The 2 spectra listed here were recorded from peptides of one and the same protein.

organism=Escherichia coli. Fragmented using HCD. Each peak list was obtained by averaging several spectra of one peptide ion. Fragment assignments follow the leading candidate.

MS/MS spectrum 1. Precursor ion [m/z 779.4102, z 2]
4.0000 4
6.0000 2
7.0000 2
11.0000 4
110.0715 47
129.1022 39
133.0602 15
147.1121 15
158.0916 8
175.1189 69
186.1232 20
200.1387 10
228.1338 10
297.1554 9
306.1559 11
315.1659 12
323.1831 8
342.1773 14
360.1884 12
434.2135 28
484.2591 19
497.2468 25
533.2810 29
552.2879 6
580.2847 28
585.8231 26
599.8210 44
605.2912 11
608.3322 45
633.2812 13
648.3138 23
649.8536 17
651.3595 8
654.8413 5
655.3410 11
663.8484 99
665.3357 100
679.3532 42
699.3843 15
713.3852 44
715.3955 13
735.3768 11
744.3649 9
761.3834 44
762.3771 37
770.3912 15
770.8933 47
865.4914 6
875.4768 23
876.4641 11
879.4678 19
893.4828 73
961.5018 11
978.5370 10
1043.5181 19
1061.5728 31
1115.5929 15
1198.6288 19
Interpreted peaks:
ion	m/z
immonium H	110.07
y1+	133.06
b2+	186.12
QV-CO internal	200.14
QV internal	228.13
b3-H2O+	297.16
PAH internal	306.16
b3+	315.17
y3-H2O+	342.18
y3+	360.19
PAHQ internal	434.21
y4+	497.25
PAHQV internal	533.28
a5+	552.29
b5+	580.28
b11++	599.82
y6-NH3+	648.31
a6+	651.36
b12-H2O++	654.84
b12-NH3++	655.34
b12++	663.85
y6+	665.34
b6+	679.35
b13++	713.39
prec-NH3++	770.89
a8+	865.49
b8-H2O+	875.48
b8-NH3+	876.46
y8+	879.47
b8+	893.48
y9-NH3+	961.50
y9+	978.54
b10+	1061.57
y10+	1115.59
b11+	1198.63
Candidate: GKEQHVTIPAHQVN (0.99)

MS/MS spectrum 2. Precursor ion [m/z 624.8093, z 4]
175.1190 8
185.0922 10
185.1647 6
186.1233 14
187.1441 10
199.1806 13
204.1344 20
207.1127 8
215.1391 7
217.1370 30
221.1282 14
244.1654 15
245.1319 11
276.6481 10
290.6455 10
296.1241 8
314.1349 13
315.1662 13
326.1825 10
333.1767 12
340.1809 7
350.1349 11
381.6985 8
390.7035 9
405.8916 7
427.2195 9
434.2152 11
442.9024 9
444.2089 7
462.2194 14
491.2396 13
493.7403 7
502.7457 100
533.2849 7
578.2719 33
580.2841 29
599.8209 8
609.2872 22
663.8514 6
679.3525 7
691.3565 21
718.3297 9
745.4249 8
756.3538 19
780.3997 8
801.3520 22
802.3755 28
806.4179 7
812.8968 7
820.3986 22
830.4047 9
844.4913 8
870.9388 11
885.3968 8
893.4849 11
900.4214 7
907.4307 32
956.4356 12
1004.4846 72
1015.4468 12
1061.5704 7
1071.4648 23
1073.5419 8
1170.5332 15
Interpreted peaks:
ion	m/z
b2+	186.12
y2+	204.13
b5++	290.65
b3+	315.17
y3+	333.18
b6++	340.18
b7-H2O++	381.70
b7++	390.70
PAHQ internal	434.22
b12+++	442.90
y4-H2O+	444.21
y4+	462.22
PAHQV internal	533.28
b5+	580.28
b11++	599.82
y5+	609.29
b12++	663.85
b6+	679.35
y12++	718.33
y6+	756.35
b7+	780.40
y14++	802.38
b15++	806.42
b16++	870.94
y7+	885.40
b8+	893.48
y8+	956.44
b10+	1061.57
y9+	1071.46
y10+	1170.53
Candidate: GKEQHVTIPAHQVN[Deamidated]AEFFEEGK (0.99)

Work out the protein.
Glutamine synthetase (glnA, P0A9C5).

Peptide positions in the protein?
GKEQHVTIPAHQVN (27-40), GKEQHVTIPAHQVNAEFFEEGK (27-48).

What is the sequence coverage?
5% coverage, from 22 of 469 residues.